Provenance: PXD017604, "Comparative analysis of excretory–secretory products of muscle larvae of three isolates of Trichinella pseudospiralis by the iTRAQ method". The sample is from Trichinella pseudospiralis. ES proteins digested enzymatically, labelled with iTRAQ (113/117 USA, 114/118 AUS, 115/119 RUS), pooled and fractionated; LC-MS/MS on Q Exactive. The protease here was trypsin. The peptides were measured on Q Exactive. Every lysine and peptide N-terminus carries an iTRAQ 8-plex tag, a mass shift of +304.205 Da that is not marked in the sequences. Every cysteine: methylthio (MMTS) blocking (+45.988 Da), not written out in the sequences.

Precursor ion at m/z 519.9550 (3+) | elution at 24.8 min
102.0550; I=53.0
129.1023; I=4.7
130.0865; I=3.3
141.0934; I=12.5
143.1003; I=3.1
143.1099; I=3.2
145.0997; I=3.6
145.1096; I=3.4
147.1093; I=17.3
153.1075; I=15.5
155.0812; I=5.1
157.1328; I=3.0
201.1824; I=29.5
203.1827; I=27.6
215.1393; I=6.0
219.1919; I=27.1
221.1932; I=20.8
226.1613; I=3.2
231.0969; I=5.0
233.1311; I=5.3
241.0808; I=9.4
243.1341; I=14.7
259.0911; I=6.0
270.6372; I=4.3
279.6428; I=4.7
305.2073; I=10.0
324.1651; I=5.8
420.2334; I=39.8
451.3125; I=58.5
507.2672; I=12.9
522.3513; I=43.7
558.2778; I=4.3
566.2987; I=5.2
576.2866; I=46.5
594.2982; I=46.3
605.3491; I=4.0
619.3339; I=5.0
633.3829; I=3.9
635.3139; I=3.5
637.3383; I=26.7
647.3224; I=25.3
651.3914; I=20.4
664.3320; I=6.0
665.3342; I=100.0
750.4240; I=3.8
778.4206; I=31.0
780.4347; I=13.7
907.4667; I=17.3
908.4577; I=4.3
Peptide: DSSALEEAK, 99%
Elemental formula: C52[13C]14H112N16[15N]2O24 | Calculated mass: 1556.8507 Da | Precursor mass error: -4.8 ppm | Share of listed intensity explained: 73% | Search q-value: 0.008 | Neutral mass: 1556.843 Da
Annotated peaks:
102.0550; I=53.0 (E immonium)
129.1023; I=4.7 (unknown)
130.0865; I=3.3 (unknown)
141.0934; I=12.5 (unknown)
143.1003; I=3.1 (unknown)
143.1099; I=3.2 (unknown)
145.0997; I=3.6 (unknown)
145.1096; I=3.4 (unknown)
147.1093; I=17.3 (unknown)
153.1075; I=15.5 (unknown)
155.0812; I=5.1 (unknown)
157.1328; I=3.0 (unknown)
201.1824; I=29.5 (unknown)
203.1827; I=27.6 (unknown)
215.1393; I=6.0 (internal-LE-CO)
219.1919; I=27.1 (unknown)
221.1932; I=20.8 (unknown)
226.1613; I=3.2 (y_1²⁺)
231.0969; I=5.0 (internal-EE-CO)
233.1311; I=5.3 (unknown)
241.0808; I=9.4 (internal-EE-H2O)
243.1341; I=14.7 (internal-LE)
259.0911; I=6.0 (internal-EE)
270.6372; I=4.3 (unknown)
279.6428; I=4.7 (unknown)
305.2073; I=10.0 (whole tag)
324.1651; I=5.8 (unknown)
420.2334; I=39.8 (b_1)
451.3125; I=58.5 (y_1)
507.2672; I=12.9 (b_2)
522.3513; I=43.7 (y_2)
558.2778; I=4.3 (unknown)
566.2987; I=5.2 (a_3)
576.2866; I=46.5 (b_3-H2O)
594.2982; I=46.3 (b_3)
605.3491; I=4.0 (unknown)
619.3339; I=5.0 (unknown)
633.3829; I=3.9 (y_3-H2O)
635.3139; I=3.5 (unknown)
637.3383; I=26.7 (a_4)
647.3224; I=25.3 (b_4-H2O)
651.3914; I=20.4 (y_3)
664.3320; I=6.0 (unknown)
665.3342; I=100.0 (b_4)
750.4240; I=3.8 (a_5)
778.4206; I=31.0 (b_5)
780.4347; I=13.7 (y_4)
907.4667; I=17.3 (b_6)
908.4577; I=4.3 (unknown)